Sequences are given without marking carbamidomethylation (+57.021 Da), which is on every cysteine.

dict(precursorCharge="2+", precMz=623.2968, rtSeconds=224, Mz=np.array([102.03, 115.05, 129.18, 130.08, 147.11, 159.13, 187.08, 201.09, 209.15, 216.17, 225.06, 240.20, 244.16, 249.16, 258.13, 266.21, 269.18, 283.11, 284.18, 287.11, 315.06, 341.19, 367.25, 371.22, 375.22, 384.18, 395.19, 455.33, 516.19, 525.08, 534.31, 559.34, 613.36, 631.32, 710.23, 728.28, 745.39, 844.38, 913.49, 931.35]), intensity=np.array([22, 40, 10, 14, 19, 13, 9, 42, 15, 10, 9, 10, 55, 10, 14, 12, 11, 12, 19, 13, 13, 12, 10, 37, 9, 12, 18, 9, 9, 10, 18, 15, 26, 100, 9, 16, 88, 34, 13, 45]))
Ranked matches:
  GGEASVNPYSHK, probability 0.99
PTMs: none
Formula: C53H80N16O19
Precursor mass error: +0.4 ppm
Share of listed intensity explained: 68%
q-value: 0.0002
Order not fixed by the main ion series: none
Assignments: y5 (631.32); y6 (745.39); b3 (244.16); y8 (931.35); b2 (115.05); y3 (371.22); y7 (844.38); y5-H2O (613.36); y2 (284.18); y1 (147.11); y4 (534.31); y1-NH3 (130.08); y8-H2O (913.49); b4 (315.06); a4 (287.11); y2-H2O (266.21); b5-H2O (384.18); y1-H2O (129.18); a3 (216.17); y4-H2O (516.19)

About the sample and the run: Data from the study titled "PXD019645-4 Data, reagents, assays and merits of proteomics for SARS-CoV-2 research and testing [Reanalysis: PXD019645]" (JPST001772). Protein digestion was performed with trypsin. Data were collected on Orbitrap Fusion Lumos. Fragments were measured at unit resolution, so match them within 0.5 m/z.